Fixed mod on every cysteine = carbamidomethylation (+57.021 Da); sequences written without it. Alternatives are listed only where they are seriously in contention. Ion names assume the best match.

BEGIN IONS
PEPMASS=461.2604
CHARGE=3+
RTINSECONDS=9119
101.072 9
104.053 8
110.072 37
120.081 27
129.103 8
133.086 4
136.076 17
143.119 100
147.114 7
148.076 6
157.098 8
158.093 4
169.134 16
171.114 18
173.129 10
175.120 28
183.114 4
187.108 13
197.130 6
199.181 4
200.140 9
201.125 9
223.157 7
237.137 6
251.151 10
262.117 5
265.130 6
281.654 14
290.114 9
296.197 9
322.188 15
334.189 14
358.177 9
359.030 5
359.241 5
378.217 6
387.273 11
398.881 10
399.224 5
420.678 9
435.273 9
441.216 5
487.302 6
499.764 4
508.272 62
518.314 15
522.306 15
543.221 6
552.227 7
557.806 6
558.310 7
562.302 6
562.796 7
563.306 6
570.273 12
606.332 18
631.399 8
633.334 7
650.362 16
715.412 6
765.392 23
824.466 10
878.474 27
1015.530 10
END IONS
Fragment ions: y1 175.120; y2 322.188; y3 435.273; y4 522.306; y5 650.362; y6 765.392; y7 878.474; y8 1015.530; y8^2 508.272; y9^2 557.806; y10^2 606.332; b2 171.114; y1-NH3 158.093; y5-NH3 633.334; a2 143.119; int. PV-CO 169.134; int. SI-CO 173.129; int. SI-H2O 183.114; int. PV 197.130; int. SI 201.125; int. HL-CO 223.157; int. VH 237.137; int. HL 251.151; int. PVH 334.189; int. PVHLD 562.302; imm. Q 101.072; imm. H 110.072; imm. F 120.081; y9^2 isotope 558.310
Match: GLPVHLDQSIFR (99%)
Mods: none | Chemical formula: C63H100N18O17 | Calculated monoisotopic mass: 1380.7514 Da | Error: +5.8 ppm | Matched intensity: 65% | Protein's organism: Homo sapiens | Observed mass: 1380.759 Da | Order not fixed by the main ion series: G1-L2

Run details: The sample comes from Homo sapiens. Experimental condition: material: colorectal tissue, microdissected cells (FFPE); clinical group: cancer. The data were collected using HCD fragmentation.